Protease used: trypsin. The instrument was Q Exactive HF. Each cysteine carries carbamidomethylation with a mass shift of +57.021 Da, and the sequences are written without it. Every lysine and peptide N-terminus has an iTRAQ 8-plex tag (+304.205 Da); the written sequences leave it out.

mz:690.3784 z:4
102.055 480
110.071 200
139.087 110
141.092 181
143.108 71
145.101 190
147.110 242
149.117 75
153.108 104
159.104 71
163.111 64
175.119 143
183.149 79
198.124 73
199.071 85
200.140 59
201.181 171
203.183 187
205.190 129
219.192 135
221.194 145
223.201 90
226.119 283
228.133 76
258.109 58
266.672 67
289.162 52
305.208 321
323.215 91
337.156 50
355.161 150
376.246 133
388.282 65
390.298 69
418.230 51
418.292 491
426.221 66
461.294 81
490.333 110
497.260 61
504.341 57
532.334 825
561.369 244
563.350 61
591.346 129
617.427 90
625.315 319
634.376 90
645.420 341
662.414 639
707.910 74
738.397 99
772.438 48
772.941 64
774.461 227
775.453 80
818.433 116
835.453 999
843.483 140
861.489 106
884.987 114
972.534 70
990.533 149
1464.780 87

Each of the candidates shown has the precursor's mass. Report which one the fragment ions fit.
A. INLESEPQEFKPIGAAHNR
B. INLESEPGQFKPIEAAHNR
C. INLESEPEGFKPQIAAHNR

The peptide is INLESEPQEFKPIGAAHNR (A).

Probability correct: 99%
Interpreted peaks:
- 102.055: immonium E
- 110.071: immonium H
- 175.119: y1
- 198.124: internal PQ-CO
- 200.140: internal NL-CO
- 226.119: internal PQ
- 228.133: internal NL
- 258.109: internal QE
- 289.162: y2
- 355.161: internal EPQ
- 390.298: a1
- 418.230: y8++
- 418.292: b1
- 426.221: y3
- 497.260: y4
- 504.341: a2
- 532.334: b2
- 617.427: a3
- 625.315: y6
- 634.376: y9++
- 645.420: b3
- 707.910: y10++
- 738.397: y7
- 772.438: y11++
- 772.941: y11++ isotope
- 774.461: b4
- 818.433: y8-NH3
- 835.453: y8
- 843.483: b5-H2O
- 861.489: b5
- 884.987: y13++
- 972.534: b6-H2O
- 990.533: b6